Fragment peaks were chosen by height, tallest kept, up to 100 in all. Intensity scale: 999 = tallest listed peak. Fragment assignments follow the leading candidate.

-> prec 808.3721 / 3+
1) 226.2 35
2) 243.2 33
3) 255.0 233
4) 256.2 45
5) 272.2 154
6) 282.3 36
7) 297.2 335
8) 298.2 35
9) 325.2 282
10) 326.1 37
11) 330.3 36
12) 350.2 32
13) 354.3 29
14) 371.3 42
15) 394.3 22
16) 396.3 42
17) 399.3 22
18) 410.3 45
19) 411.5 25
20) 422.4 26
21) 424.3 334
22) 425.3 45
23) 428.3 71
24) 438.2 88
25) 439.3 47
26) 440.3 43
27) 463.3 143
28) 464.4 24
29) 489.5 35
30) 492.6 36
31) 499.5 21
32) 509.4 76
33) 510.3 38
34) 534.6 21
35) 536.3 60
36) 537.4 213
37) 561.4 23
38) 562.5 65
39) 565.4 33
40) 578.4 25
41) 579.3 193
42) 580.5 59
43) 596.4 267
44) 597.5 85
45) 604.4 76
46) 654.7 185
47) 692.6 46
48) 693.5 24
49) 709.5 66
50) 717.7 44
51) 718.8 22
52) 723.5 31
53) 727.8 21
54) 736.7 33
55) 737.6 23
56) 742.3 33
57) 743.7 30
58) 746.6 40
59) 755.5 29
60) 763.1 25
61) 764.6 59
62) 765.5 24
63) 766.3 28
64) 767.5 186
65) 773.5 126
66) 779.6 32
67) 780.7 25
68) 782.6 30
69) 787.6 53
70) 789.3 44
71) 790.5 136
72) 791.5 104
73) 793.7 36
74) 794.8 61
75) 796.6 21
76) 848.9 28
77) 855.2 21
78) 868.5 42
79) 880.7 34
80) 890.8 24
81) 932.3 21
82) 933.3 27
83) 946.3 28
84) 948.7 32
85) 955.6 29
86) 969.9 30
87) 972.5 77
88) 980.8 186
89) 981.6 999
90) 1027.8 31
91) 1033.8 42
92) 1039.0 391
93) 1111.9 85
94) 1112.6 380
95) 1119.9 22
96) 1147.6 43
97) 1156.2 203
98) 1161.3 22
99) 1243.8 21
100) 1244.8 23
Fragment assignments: b4 (463.3), b4 M+1 (464.4), y3 (489.5), y4 (604.4), y15³⁺ (654.7), y15²⁺ (980.8), y17²⁺ (1111.9), y9 (1243.8)
What it could be:
  ISFDPQDTFESEFYLDEK(cam)R (0.25)
  ISFDPQDTFESEFYLDE(cam)KR (0.10)
Observed mass: 2422.094 Da

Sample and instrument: Derived from Mus musculus. The proteins underwent trypsin digestion. Acquisition details: instrument LTQ Orbitrap Elite, fragmentation CID. The fragment scans are low resolution (about ±0.5 m/z).